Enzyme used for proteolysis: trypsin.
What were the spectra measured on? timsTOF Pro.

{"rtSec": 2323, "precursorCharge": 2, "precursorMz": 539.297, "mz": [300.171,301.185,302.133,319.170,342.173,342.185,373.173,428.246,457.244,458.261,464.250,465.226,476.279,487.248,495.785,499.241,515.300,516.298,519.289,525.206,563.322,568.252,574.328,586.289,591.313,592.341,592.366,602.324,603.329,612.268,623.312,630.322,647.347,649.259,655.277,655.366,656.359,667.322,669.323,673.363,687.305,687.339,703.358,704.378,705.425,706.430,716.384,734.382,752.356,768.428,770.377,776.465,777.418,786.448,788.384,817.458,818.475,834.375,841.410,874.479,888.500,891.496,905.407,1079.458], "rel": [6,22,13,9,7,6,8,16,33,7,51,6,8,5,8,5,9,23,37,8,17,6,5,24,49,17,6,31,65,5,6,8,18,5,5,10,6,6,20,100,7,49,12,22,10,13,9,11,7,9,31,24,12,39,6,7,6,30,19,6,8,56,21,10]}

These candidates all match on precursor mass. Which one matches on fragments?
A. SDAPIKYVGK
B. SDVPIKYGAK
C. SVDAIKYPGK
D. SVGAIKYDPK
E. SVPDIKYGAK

SVDAIKYPGK, choice C. The b and y ion matches total 2 for A, 3 for B, 11 for C, 3 for D and 2 for E.

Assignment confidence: confident
Peak identities: y8 = 891.496 | y4 = 464.250 | b9-H2O(2+) = 457.244 | y7 = 776.465 | y3 = 301.185 | y5 = 592.341 | internal DAIK = 428.246 | b3 = 302.133 | b7 = 777.418 | y6 = 705.425 | y9(2+) = 495.785 | b4 = 373.173 | b8 = 874.479